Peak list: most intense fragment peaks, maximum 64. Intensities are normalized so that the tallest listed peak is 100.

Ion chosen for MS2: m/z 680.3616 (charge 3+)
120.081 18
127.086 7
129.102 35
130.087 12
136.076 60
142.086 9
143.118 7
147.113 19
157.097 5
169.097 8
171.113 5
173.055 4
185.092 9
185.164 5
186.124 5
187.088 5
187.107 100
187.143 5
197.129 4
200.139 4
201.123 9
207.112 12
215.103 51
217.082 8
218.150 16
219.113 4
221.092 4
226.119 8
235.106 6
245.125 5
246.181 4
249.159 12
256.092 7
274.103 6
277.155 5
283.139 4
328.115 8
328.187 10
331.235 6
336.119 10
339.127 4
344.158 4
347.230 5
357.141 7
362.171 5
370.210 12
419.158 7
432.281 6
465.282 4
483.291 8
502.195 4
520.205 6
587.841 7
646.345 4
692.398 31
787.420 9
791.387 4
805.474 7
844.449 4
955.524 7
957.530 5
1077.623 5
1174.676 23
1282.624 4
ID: DVIYGDTTPSGKLPYTIAK
How sure: 0.99
Close rivals: none close
Molecular formula: C93H147N21O30
Monoisotopic mass: 2038.0623 Da
Precursor mass error: +0.3 ppm
Matched intensity: 72%
Bond coverage: 10 of 18
Observed mass: 2038.063 Da
Ions assigned: 147.113 (y1) | 218.150 (y2) | 331.235 (y3) | 432.281 (y4) | 692.398 (y6) | 805.474 (y7) | 1077.623 (y10) | 1174.676 (y11) | 587.841 (y11++) | 215.103 (b2) | 328.187 (b3) | 129.102 (y1-H2O) | 130.087 (y1-NH3) | 200.139 (y2-H2O) | 201.123 (y2-NH3) | 187.107 (a2) | 157.097 (internal PS-CO) | 173.055 (internal GD) | 185.092 (internal PS) | 186.124 (internal GK) | 217.082 (internal DT) | 221.092 (internal YG) | 249.159 (internal IY-CO) | 256.092 (internal GDT-H2O) | 274.103 (internal GDT) | 277.155 (internal IY) | 336.119 (internal YGD) | 344.158 (internal PYT-H2O) | 362.171 (internal PYT) | 370.210 (internal PSGK) | 483.291 (internal PSGKL) | 136.076 (immonium Y)

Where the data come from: Trypsin shaving of 1e9 conidia for 5 min at 37 C, filtered, acidified, dried; nanoLC (C18, 90 min gradient) on Q Exactive HF, Top15 DDA, positive mode. Experimental condition: material: conidial surface peptides (trypsin shaving); medium: potato dextrose agar. Enzyme used for proteolysis: trypsin. Recorded on Q Exactive HF.